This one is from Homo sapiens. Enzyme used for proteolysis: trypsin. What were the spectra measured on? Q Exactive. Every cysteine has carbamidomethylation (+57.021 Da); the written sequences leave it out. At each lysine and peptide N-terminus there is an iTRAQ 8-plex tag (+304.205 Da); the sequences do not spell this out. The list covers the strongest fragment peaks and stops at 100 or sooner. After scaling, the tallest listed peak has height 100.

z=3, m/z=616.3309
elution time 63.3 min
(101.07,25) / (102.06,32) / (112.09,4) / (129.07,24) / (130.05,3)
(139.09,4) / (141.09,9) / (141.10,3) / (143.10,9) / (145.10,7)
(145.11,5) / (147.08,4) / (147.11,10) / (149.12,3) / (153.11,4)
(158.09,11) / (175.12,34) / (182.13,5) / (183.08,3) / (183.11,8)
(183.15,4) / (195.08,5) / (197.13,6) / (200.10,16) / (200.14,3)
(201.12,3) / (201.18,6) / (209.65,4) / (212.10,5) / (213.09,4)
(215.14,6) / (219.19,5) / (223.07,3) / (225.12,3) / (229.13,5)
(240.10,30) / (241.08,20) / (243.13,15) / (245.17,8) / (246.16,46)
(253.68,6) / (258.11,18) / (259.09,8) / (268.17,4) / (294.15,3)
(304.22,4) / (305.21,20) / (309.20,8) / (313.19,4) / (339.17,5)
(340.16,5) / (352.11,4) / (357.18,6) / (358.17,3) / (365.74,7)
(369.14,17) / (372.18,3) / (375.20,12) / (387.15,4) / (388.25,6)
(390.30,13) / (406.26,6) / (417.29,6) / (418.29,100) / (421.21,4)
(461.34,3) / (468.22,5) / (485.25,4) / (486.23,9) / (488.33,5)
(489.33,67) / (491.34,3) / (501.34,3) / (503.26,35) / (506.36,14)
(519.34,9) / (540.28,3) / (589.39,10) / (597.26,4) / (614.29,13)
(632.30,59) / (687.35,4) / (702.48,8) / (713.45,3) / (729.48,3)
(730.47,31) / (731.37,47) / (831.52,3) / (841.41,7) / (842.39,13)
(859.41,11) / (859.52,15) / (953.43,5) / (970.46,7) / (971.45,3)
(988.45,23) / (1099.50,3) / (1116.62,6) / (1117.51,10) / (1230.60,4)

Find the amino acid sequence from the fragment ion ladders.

Precursor (3+) at m/z 616.3309: neutral mass 1845.971 Da.

In the y series, reading runs from the C-terminus and begins at water plus a proton (19.018):
y1 175.12: +156.10 = R
y2 246.16: +71.04 = A
y3 375.20: +129.04 = E
y4 503.26: +128.06 = Q
y5 632.30: +129.04 = E
y6 731.37: +99.07 = V
y7 859.41: +128.04 = Q
y8 988.45: +129.04 = E
y9 1117.51: +129.06 = E
y10 1230.60: +113.09 = L/I
Difference between MH+ and the last y ion: 616.38 = a stretch of undetermined residues

The b-ion series, read from the N-terminus, with a start of 1.007 (one proton):
b1 418.29: +417.28 = L/I with the terminal +304.21
b2 489.33: +71.04 = A
b4 730.47: +241.14 = a gap (could be L/I + Q, in either order)
b5 859.52: +129.05 = E
b7 1116.62: +257.10 = a gap (could be A + W, or C(+57.02) + P, or E + Q, in either order)

Given the precursor mass, the b ion at 489.33 and the y ion at 1230.60 break bonds that are 128.06 apart: Q

Matched peptide: IAQLEEQVEQEAR. Calculated mass: 1845.974 Da. The steps do not tell L from I, so the letters chosen there are not shown by the ladders.

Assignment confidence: near certain
Ion assignments: {"Imm-Q": 101.07, "Imm-E": 102.06, "Imm-R-NH3": 112.09, "y1-NH3": 158.09, "y1": 175.12, "internal AQ": 200.10, "internal LE-CO": 215.14, "internal LE-H2O": 225.12, "internal EQ-H2O": 240.10, "internal EE-H2O": 241.08, "internal LE": 243.13, "y2": 246.16, "internal EQ": 258.11, "internal EE": 259.09, "internal AQL": 313.19, "y6-H2O 2+": 357.18, "y3-NH3": 358.17, "internal LEE": 372.18, "y3": 375.20, "a1": 390.30, "b1": 418.29, "y7-H2O 2+": 421.21, "a2": 461.34, "y4-H2O": 485.25, "y4-NH3": 486.23, "b2": 489.33, "y4": 503.26, "a3": 589.39, "y5-H2O": 614.29, "y5": 632.30, "a4": 702.48, "b4-NH3": 713.45, "b4": 730.47, "y6": 731.37, "a5": 831.52, "y7-H2O": 841.41, "y7-NH3": 842.39, "y7": 859.41, "b5": 859.52, "y8-H2O": 970.46, "y8-NH3": 971.45, "y8": 988.45, "y9-H2O": 1099.50, "b7": 1116.62, "y9": 1117.51, "y10": 1230.60}